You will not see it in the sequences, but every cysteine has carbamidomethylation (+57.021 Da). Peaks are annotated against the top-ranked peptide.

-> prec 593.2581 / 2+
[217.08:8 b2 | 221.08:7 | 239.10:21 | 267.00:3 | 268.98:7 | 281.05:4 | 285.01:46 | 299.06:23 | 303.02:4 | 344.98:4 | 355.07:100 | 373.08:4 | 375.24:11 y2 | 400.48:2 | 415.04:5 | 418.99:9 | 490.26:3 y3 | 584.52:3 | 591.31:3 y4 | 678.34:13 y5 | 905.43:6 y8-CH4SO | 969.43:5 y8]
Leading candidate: SEGSM[Oxidation]STDK[Lactyl]R 40% or something unlisted 60%
Observed mass: 1184.502 Da

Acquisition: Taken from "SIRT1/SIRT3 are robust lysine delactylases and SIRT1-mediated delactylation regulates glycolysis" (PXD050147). Sample origin: Homo sapiens. Sample conditions: strain: HepG2; material: cells; health: hepatoblastoma; genotype: wild type; extract: lysine lactylation peptide enrichment (pan anti-Kla). The digesting enzyme was trypsin. Fragmentation by HCD; spectra measured on Q Exactive HF.